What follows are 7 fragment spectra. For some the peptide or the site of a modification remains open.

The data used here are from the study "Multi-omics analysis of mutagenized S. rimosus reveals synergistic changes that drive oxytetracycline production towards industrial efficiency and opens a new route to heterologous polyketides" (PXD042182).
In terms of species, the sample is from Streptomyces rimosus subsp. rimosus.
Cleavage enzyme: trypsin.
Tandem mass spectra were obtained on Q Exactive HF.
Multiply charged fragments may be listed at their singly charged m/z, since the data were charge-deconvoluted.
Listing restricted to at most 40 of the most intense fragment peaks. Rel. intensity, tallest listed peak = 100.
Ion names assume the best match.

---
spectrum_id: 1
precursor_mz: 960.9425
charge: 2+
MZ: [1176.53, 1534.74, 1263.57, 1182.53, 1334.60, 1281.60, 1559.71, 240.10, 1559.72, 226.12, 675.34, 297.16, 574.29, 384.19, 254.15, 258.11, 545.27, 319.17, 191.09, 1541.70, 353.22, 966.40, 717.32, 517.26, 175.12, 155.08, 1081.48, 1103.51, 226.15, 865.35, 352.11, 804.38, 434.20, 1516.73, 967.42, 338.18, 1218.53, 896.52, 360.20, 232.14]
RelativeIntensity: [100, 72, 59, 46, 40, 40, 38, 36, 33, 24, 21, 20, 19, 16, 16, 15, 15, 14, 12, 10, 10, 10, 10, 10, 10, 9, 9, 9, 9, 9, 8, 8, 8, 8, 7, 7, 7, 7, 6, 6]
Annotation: nothing assigned
Matches: not identified

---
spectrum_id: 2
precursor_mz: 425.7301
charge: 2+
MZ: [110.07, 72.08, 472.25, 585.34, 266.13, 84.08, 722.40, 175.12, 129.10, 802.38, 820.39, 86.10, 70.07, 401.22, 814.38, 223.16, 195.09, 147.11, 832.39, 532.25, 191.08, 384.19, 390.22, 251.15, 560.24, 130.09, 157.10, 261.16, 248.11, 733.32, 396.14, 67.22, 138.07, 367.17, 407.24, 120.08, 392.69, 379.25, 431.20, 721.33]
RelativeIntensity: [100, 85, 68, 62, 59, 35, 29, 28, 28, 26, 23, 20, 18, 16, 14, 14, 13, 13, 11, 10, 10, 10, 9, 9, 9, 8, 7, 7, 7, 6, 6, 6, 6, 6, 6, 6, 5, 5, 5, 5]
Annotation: y1 +R (175.12), y3 +PE (401.22), y4 +A (472.25), y5 +I (585.34), y6 +H (722.40), y7^2+ +G (390.22), b3 +AGH (266.13), y3-NH3 (384.19), b3-H2O (248.11), internal-GH (195.09), internal-HI-CO (223.16), internal-HI (251.15), Imm-P (70.07), Imm-L/I (86.10), Imm-H (110.07)
Matches: {"AGHIAPER": 0.95}
Monoisotopic mass: 849.4457 Da
Matched intensity: 57%
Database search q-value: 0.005
Protein match: Ski2-like helicase (SRIMR7_33485, A0ABY3ZA98)
Taxon: Streptomyces rimosus
Residues the ladder does not order: P6-E7

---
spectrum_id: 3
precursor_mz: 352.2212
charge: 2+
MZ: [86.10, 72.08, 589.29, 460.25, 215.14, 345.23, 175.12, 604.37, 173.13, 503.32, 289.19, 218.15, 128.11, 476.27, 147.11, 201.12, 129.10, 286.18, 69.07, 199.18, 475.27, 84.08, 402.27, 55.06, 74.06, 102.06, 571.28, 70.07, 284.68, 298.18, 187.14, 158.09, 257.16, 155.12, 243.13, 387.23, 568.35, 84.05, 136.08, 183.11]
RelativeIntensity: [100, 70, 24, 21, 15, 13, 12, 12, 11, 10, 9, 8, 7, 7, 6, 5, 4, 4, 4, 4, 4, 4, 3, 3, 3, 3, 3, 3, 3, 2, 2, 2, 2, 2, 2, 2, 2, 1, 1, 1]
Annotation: y1 +K (147.11), y2 +A (218.15), y3 +A (289.19), y4 +L (402.27), y5 +T (503.32), y6 +T (604.37), b2 +VT (201.12), y1-H2O (129.10), b2-H2O (183.11), a2 (173.13), internal-TL-CO (187.14), internal-TL (215.14), internal-TLA (286.18), internal-TTLA (387.23), Imm-V (72.08), Imm-T (74.06), Imm-K-NH3 (84.08), Imm-L/I (86.10)
Matches: {"VTTLAAK": 0.95}
Monoisotopic mass: 702.4276 Da
Matched intensity: 68%
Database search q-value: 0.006
Protein match: Serine hydroxymethyltransferase (glyA1, A0ABY3YXY0)
Taxon: Streptomyces rimosus
Residues the ladder does not order: none

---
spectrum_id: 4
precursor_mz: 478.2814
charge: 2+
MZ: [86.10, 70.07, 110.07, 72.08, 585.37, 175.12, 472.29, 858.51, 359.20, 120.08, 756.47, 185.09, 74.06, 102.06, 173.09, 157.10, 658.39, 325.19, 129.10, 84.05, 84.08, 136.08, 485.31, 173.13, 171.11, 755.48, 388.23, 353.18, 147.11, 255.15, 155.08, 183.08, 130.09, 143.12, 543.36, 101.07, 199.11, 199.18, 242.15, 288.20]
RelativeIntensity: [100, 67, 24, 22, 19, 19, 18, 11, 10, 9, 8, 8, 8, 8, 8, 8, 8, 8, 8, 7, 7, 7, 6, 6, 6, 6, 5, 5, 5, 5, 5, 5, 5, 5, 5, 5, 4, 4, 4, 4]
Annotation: y1 +R (175.12), y3 +SP (359.20), y4 +L (472.29), y5 +L (585.37), y7 +GL (755.48), y2-NH3 (255.15), b2-H2O (183.08), b4-H2O (353.18), a1 (102.06), a2 (173.09), internal-GL-CO (143.12), internal-SP-CO (157.10), internal-GL (171.11), internal-SP (185.09), internal-AGL (242.15), Imm-P (70.07), Imm-E-H2O (84.05), Imm-L/I (86.10)
Matches: {"EAGLLLSPR": 0.90}
Monoisotopic mass: 954.5498 Da
Matched intensity: 64%
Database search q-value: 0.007
Protein match: NAD(+) diphosphatase (nudC, A0ABY3YZA8)
Taxon: Streptomyces rimosus
Residues the ladder does not order: E1-A2, G3-L4, S7-P8

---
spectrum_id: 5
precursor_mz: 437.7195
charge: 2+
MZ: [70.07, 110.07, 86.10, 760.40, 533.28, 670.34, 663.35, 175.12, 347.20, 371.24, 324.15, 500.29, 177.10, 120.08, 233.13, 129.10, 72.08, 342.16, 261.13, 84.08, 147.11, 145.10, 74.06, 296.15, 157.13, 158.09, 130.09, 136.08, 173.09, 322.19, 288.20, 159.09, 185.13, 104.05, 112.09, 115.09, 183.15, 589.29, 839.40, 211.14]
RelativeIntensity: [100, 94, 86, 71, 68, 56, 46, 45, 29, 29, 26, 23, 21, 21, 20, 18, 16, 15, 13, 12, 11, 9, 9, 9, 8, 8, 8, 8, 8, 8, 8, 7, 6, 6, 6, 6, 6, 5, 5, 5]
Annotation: nothing assigned
Matches: not identified

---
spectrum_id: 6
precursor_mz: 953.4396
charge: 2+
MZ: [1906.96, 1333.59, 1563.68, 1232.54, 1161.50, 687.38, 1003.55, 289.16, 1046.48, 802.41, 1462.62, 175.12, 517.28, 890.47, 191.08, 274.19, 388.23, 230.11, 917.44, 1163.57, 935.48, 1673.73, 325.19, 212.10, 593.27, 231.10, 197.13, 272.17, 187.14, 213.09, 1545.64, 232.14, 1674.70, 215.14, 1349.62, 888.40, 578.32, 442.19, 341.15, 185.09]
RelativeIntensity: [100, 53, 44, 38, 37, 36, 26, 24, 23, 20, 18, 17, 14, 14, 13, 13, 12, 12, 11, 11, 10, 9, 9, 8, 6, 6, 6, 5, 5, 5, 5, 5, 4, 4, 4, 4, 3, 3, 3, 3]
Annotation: nothing assigned
Matches: unknown

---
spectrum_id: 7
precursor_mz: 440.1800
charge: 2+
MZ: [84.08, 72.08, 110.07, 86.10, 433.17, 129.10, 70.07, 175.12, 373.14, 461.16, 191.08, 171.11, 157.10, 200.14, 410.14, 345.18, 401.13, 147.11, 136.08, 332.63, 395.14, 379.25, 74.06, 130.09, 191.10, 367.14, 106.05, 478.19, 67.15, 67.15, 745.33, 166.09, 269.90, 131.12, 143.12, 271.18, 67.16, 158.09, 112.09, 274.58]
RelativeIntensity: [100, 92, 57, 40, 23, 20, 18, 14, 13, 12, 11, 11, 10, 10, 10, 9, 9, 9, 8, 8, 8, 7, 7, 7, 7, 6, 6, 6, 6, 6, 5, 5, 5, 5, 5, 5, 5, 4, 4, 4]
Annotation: nothing assigned
Matches: unknown